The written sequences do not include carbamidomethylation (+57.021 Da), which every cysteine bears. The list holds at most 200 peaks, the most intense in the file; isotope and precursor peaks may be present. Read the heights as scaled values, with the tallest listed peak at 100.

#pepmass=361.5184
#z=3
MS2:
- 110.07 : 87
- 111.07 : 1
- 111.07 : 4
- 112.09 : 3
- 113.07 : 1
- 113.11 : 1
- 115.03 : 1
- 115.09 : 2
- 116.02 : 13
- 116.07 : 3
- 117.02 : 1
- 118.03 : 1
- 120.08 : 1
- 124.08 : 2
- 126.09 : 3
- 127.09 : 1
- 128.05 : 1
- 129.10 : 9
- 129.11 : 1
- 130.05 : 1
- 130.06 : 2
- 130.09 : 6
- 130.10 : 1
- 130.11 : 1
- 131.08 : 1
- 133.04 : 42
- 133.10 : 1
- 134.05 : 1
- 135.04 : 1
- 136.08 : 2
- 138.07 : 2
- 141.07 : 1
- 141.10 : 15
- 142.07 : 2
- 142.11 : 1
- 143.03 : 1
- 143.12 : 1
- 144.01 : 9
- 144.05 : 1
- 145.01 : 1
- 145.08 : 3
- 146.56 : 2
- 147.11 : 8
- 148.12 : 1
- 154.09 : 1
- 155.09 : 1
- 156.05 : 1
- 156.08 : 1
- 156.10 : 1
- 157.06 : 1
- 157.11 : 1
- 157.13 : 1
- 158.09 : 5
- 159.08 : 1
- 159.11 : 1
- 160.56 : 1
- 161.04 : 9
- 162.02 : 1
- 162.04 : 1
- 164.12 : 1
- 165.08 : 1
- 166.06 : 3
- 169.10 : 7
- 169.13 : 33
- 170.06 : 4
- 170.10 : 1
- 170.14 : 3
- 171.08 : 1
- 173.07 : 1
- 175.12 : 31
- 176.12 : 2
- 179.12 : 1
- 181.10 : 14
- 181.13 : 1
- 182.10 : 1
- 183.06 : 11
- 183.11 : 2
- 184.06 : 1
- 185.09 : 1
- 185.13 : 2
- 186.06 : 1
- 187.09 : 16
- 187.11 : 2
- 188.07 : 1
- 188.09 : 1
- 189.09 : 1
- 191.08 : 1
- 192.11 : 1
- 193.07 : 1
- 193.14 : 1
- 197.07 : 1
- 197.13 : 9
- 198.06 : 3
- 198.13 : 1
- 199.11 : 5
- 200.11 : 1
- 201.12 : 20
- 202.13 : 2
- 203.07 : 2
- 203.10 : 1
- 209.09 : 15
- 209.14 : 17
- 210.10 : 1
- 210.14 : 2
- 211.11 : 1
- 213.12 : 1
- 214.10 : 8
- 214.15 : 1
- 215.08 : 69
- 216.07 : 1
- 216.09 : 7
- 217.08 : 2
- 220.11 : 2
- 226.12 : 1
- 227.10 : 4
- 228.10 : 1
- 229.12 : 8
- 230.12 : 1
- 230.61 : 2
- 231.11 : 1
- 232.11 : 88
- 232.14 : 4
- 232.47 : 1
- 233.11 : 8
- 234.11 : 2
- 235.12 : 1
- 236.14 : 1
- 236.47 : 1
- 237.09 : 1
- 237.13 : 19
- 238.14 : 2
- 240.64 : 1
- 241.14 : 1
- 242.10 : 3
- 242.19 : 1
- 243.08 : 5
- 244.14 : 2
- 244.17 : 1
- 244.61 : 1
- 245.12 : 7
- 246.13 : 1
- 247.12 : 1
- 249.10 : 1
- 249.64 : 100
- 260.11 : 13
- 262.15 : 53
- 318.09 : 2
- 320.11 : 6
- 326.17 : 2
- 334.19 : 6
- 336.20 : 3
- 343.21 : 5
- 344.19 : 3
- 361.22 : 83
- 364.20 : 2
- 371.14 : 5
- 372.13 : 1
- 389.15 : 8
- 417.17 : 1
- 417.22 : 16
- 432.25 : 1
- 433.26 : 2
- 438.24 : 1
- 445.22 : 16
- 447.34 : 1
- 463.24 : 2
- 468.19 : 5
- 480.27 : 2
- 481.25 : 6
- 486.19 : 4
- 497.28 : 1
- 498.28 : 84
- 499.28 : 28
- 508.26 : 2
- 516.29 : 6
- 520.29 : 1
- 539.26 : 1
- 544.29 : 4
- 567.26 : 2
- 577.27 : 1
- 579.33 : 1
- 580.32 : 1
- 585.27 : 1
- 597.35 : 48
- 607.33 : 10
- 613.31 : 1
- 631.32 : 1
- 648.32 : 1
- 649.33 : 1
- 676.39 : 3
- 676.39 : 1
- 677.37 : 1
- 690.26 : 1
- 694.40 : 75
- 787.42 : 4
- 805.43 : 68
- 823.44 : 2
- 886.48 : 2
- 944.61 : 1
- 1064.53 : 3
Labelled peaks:
mz,ion
175.12,y(1)
262.15,y(2)
498.28,y(4)
249.64,y(4)^2+
597.35,y(5)
694.40,y(6)
232.14,y(6)^3+
823.44,y(7)
260.11,b(2)
389.15,b(3)
585.27,b(5)
157.11,y(1)-H2O
158.09,y(1)-NH3
244.14,y(2)-H2O
245.12,y(2)-NH3
343.21,y(3)-H2O
344.19,y(3)-NH3
480.27,y(4)-H2O
481.25,y(4)-NH3
240.64,y(4)-H2O^2+
579.33,y(5)-H2O
580.32,y(5)-NH3
676.39,y(6)-H2O
677.37,y(6)-NH3
805.43,y(7)-H2O
242.10,b(2)-H2O
371.14,b(3)-H2O
468.19,b(4)-H2O
567.26,b(5)-H2O
133.04,a(1)
232.11,a(2)
159.11,int. VS-CO
169.10,int. VS-H2O
169.13,int. PV-CO
187.11,int. VS
197.13,int. PV
199.11,int. EP-CO
201.12,int. VE-CO
209.09,int. EP-H2O
209.14,int. VH-CO
211.11,int. VE-H2O
227.10,int. EP
229.12,int. VE
237.13,int. VH
334.19,int. PVH
336.20,int. VHV
433.26,int. PVHV
520.29,int. PVHVS
110.07,imm. H
112.09,imm. R-NH3
129.11,imm. R
111.07,imm. H isotope
134.05,a(1) isotope
170.10,int. VS-H2O isotope
170.14,int. PV-CO isotope
176.12,y(1) isotope
198.13,int. PV isotope
200.11,int. EP-CO isotope
202.13,int. VE-CO isotope
210.10,int. EP-H2O isotope
210.14,int. VH-CO isotope
228.10,int. EP isotope
230.12,int. VE isotope
232.47,y(6)^3+ isotope
233.11,a(2) isotope
238.14,int. VH isotope
241.14,y(4)-H2O^2+ isotope
246.13,y(2)-NH3 isotope
499.28,y(4) isotope
Proposed peptides:
- CVEPVHVSR [almost certain]
PTMs: only the fixed ones; Calculated monoisotopic mass: 1081.5339 Da; Precursor error: -0.5 ppm; Precursor neutral mass: 1081.533 Da; Order not fixed by the main ion series: C1-V2, H6-V7

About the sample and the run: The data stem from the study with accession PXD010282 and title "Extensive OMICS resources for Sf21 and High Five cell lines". Species listed for the study: Spodoptera frugiperda and Trichoplusia ni. Experimental condition: strain: Sf21; material: cells; extract: tryptic peptides, high pH reversed-phase prefractionated; method: MaxQuant Andromeda peak list, HCD FTMS. Peptides were produced with trypsin as the protease. Fragment peaks have been charge-reduced to 1+ wherever their charge could be determined.